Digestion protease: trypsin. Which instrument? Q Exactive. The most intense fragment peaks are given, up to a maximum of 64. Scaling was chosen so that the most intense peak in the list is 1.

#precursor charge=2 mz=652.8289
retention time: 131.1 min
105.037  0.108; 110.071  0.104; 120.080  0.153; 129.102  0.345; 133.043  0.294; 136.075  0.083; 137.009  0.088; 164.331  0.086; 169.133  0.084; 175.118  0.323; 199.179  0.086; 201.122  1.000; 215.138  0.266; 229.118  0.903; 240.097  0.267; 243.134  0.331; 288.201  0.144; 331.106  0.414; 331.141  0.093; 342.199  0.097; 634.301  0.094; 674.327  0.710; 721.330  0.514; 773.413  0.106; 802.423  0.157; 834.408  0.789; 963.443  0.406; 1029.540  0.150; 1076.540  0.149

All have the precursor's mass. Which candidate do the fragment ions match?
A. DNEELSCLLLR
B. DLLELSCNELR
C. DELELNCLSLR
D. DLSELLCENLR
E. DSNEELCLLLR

B, i.e. DLLELSCNELR.

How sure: confident
Assigned peaks: y(1) 175.118 | a(2) 201.122 | int LE-CO 215.138 | b(2) 229.118 | int LE 243.134 | y(2) 288.201 | b(3) 342.199 | y(5) 634.301 | y(6) 721.330 | y(7) 834.408 | y(8) 963.443 | y(9) 1076.540